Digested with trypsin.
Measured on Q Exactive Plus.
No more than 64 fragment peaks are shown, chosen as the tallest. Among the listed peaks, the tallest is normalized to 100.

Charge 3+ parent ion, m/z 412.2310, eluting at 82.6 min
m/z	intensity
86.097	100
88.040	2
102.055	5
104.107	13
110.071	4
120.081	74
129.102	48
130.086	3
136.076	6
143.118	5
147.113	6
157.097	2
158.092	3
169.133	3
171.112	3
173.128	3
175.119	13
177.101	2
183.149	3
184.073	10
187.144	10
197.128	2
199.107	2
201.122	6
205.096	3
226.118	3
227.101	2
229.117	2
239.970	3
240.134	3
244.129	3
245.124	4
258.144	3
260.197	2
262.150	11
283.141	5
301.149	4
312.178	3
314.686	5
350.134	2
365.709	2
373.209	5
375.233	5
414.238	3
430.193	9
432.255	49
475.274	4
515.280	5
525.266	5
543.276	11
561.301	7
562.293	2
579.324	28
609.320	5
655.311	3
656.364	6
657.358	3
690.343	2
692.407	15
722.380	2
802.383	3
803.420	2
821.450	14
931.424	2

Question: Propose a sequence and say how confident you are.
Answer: IGDKEIFGISR, near certain, 99%

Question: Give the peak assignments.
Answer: {"175.119": "y1", "262.150": "y2", "375.233": "y3", "432.255": "y4", "579.324": "y5", "692.407": "y6", "821.450": "y7", "475.274": "y8 2+", "561.301": "y10 2+", "171.112": "b2", "414.238": "b4", "543.276": "b5", "656.364": "b6", "158.092": "y1-NH3", "245.124": "y2-NH3", "562.293": "y5-NH3", "199.107": "b4-NH3 2+", "525.266": "b5-H2O", "143.118": "a2", "258.144": "a3", "515.280": "a5", "173.128": "int IS-CO", "177.101": "int FG-CO", "201.122": "int IS", "205.096": "int FG", "244.129": "int DK", "301.149": "int GDK", "430.193": "int GDKE", "86.097": "immonium L/I", "88.040": "immonium D", "102.055": "immonium E", "120.081": "immonium F"}

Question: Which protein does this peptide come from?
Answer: Bifunctional ligase/repressor BirA (birA, P06709, Escherichia coli), residues 280 to 290.